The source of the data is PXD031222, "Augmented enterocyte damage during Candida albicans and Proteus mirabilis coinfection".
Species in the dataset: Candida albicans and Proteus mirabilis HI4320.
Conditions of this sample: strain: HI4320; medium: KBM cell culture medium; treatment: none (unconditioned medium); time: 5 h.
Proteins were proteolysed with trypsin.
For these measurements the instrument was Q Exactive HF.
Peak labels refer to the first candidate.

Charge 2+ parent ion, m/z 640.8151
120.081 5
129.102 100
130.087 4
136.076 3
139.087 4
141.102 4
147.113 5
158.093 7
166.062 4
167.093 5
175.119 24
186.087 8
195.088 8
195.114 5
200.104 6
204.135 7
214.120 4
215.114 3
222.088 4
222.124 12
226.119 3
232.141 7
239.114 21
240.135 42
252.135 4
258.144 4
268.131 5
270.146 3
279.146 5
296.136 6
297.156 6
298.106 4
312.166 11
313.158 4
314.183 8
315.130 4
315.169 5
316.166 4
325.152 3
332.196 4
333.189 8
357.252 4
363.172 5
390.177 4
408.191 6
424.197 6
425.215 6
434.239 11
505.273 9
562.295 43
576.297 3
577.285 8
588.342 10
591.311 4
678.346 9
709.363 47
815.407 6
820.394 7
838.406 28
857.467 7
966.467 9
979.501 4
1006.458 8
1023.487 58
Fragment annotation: 175.119 [y1] | 232.141 [y2] | 333.189 [y3] | 434.239 [y4] | 505.273 [y5] | 562.295 [y6] | 709.363 [y7] | 838.406 [y8] | 966.467 [y9] | 1023.487 [y10] | 576.297 [y11²⁺] | 258.144 [b2] | 315.169 [b3] | 424.197 [b8²⁺] | 158.093 [y1-NH3] | 215.114 [y2-NH3] | 316.166 [y3-NH3] | 820.394 [y8-H2O] | 1006.458 [y10-NH3] | 240.135 [b2-H2O] | 297.156 [b3-H2O] | 425.215 [b4-H2O] | 186.087 [int(GQ)] | 314.183 [int(KGQ)] | 315.130 [int(GQE)] | 120.081 [immonium F]
Candidate: EKGQEFGATTGR, probability 99%
Error: -0.0 ppm
Share of listed intensity explained: 54%
Taxon: Proteus mirabilis
Precursor neutral mass: 1279.616 Da
Order not shown by the fragments: none